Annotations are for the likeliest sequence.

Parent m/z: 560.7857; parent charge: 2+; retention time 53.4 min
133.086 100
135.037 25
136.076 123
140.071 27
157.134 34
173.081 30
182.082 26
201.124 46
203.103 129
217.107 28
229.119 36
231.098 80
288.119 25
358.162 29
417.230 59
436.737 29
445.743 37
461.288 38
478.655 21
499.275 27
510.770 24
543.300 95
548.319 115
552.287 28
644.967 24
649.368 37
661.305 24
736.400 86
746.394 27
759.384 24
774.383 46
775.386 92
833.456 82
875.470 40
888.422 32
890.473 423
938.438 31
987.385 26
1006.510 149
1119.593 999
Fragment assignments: 182.082 = y1 +Y, 548.319 = y4 +PRL, 649.368 = y5 +T, 736.400 = y6 +S, 833.456 = y7 +P, 417.230 = y7++, 890.473 = y8 +G, 445.743 = y8++, 231.098 = b2 +TE, 288.119 = b3 +G, 436.737 = y8-H2O++, 203.103 = a2, 136.076 = immonium Y
Top candidate: TEGPSTPRLY
Estimated confidence: confident, 99%
Bond coverage: 6 of 9
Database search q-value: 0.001
Source protein: Serine/threonine-protein kinase/endoribonuclease IRE2 (ERN2, Q76MJ5)
Residues: 149-158
Stretches of unproven order: T1-E2, P7-L9

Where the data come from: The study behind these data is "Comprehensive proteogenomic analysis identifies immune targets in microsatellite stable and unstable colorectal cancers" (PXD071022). Sample from Homo sapiens. Sample conditions: material: primary tumor tissue (large intestine); clinical group: mucinous adenocarcinoma; extract: HLA class I peptides (W6/32 immunoprecipitation). The peptides went into the measurement without being digested by a protease. Note that the instrument was Orbitrap Ascend.